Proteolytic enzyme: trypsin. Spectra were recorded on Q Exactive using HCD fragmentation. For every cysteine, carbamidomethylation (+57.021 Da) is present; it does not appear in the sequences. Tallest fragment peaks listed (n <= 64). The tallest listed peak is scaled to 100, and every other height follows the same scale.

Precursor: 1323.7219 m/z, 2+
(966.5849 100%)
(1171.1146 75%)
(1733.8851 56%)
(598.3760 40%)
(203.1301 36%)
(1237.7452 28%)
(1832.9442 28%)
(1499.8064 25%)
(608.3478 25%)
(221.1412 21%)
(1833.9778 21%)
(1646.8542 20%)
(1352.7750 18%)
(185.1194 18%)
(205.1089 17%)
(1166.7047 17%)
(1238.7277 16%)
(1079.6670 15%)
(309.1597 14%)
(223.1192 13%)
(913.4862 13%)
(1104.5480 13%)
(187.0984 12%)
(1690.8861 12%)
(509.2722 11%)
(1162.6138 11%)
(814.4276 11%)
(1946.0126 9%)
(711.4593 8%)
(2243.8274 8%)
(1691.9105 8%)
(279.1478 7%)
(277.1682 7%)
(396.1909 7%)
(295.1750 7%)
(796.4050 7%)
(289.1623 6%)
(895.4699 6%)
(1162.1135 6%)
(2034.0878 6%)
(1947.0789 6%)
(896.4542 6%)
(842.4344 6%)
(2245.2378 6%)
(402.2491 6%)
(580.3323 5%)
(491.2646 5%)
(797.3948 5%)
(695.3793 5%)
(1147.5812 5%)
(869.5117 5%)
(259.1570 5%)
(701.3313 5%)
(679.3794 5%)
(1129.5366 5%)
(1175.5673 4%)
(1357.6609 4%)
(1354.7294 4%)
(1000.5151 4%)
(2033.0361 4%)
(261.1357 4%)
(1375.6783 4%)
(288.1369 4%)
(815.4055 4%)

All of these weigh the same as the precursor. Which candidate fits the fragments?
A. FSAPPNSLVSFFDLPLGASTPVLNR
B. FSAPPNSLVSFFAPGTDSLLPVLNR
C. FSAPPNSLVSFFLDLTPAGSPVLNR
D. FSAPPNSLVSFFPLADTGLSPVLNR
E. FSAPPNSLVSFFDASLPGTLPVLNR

E, FSAPPNSLVSFFDASLPGTLPVLNR. Matched b and y ions by option: 11 for A, 11 for B, 11 for C, 10 for D and 16 for E.

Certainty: secure
Fragment annotation: 288.1369 b3-H2O, 289.1623 y2, 309.1597 internal PPN, 396.1909 internal PPNS, 402.2491 y3, 598.3760 y5, 608.3478 internal PPNSLV, 701.3313 b7, 711.4593 y6, 796.4050 b8-H2O, 797.3948 b8-NH3, 814.4276 b8, 869.5117 y8, 895.4699 b9-H2O, 896.4542 b9-NH3, 913.4862 b9, 966.5849 y9, 1000.5151 b10, 1079.6670 y10, 1147.5812 b11, 1162.1135 y22-H2O++, 1162.6138 y22-NH3++, 1166.7047 y11, 1171.1146 y22++, 1237.7452 y12, 1352.7750 y13, 1499.8064 y14